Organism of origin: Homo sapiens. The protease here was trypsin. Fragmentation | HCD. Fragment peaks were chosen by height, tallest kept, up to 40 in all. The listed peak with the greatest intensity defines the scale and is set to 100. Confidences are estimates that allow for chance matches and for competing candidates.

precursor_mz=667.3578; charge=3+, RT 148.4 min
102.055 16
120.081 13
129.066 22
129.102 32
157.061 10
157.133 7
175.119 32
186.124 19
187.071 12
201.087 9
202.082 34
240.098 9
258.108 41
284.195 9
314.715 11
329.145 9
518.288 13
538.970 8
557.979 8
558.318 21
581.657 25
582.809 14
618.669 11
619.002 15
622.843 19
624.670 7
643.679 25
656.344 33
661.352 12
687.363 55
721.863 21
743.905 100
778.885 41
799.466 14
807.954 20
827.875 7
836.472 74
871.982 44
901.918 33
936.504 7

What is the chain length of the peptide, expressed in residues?
The peptide has 18 residues.

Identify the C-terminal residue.
R, arginine.

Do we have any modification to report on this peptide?
None to report.

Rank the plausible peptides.
AGEAGKLEEVMQELRALR, probability 99%

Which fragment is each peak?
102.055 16 E immonium
120.081 13 none
129.066 22 b2
129.102 32 none
157.061 10 none
157.133 7 none
175.119 32 y1
186.124 19 GK internal
187.071 12 GE internal
201.087 9 EA internal
202.082 34 none
240.098 9 b3-H2O
258.108 41 b3
284.195 9 none
314.715 11 y5(2+)
329.145 9 b4
518.288 13 none
538.970 8 none
557.979 8 none
558.318 21 y9(2+)
581.657 25 y15(3+)
582.809 14 none
618.669 11 none
619.002 15 none
622.843 19 y10(2+)
624.670 7 y16(3+)
643.679 25 y17(3+)
656.344 33 none
661.352 12 parent-H2O(3+)
687.363 55 y11(2+)
721.863 21 none
743.905 100 y12(2+)
778.885 41 none
799.466 14 none
807.954 20 y13(2+)
827.875 7 none
836.472 74 none
871.982 44 y15(2+)
901.918 33 none
936.504 7 y16(2+)